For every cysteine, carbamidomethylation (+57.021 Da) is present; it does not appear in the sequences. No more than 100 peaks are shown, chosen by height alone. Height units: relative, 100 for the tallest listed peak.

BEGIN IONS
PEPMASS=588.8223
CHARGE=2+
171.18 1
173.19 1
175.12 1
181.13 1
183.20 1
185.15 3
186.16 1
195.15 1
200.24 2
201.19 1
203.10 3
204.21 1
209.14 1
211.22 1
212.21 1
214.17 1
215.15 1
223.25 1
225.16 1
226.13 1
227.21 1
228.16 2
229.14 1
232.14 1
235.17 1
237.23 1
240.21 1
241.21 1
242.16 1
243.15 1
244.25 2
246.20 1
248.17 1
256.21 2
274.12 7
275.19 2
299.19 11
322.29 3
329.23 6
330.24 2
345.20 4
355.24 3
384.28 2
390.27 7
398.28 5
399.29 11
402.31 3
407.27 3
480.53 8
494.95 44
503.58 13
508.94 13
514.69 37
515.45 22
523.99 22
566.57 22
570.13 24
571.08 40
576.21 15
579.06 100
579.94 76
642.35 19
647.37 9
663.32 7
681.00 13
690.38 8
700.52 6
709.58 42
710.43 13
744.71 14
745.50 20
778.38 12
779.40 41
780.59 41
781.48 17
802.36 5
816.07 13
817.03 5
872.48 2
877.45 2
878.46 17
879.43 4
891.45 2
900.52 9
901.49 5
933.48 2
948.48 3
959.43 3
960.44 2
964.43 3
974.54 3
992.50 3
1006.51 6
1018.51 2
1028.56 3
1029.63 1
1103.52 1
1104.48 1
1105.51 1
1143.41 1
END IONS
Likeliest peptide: AVQVHQDTLR(+10.01) (almost certain, 99%)
Matched intensity: 20%
Bond coverage: 8 of 9
Precursor neutral mass: 1175.630 Da
Ion assignments: 185.15 [y1]; 399.29 [y3]; 642.35 [y5]; 779.40 [y6]; 878.46 [y7]; 1006.51 [y8]; 299.19 [b3]; 398.28 [b4]; 663.32 [b6]; 778.38 [b7]; 879.43 [b8]; 992.50 [b9]; 494.95 [y8-18^2]; 974.54 [b9-18]

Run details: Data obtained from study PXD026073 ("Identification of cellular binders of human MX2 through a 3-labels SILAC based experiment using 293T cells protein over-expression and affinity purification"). This one is from Homo sapiens. Conditions of this sample: strain: 293T; material: cell lysate; extract: streptavidin affinity purification. Proteolysis: trypsin. Instrument | LTQ Orbitrap Velos. Expect fragment mass errors of up to 0.5 m/z.